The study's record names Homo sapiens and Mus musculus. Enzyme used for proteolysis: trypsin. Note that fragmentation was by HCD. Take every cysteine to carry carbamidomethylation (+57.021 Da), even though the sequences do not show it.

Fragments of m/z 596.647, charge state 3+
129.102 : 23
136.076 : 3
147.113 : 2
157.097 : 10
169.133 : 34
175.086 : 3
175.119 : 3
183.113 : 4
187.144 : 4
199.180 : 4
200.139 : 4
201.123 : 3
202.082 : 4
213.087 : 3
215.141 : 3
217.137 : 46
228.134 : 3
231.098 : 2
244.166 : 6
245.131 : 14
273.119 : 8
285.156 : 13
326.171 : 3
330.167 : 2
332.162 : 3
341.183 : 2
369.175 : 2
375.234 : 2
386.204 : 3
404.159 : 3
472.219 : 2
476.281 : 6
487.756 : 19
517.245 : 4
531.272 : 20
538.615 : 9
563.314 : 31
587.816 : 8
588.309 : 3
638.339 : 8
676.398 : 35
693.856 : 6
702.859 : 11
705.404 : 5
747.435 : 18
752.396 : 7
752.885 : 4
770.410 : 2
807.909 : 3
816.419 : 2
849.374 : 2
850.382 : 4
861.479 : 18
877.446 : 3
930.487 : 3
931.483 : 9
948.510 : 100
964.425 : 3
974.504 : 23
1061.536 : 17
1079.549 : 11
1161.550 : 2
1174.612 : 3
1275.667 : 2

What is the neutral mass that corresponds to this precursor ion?
Mass (neutral) 1786.919 Da, computed as (m/z − 1.00728) × 3.

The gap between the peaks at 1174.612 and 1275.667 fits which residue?
The spacing comes out at 101.055. That corresponds to threonine (T), residue mass 101.048.

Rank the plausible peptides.
GVQVETISPGDGRTFPK
Confidence: 0.99

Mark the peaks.
147.11 y1, 244.17 y2, 705.40 y6, 877.45 y8, 974.50 y9, 487.76 y9(2+), 1061.54 y10, 531.27 y10(2+), 1174.61 y11, 587.82 y11(2+), 1275.67 y12, 638.34 y12(2+), 702.86 y13(2+), 752.40 y14(2+), 816.42 y15(2+), 157.10 b2, 285.16 b3, 693.86 y13-18(2+), 807.91 y15-17(2+), 129.10 a2, 330.17 int. VET
Another precursor seems to contribute: LMSNALSTVTR [z=2] - 175.12 y1, 245.13 b2, 332.16 b3, 375.23 y3, 476.28 y4, 517.25 b5, 563.31 y5, 676.40 y6, 747.44 y7, 861.48 y8, 948.51 y9, 1079.55 y10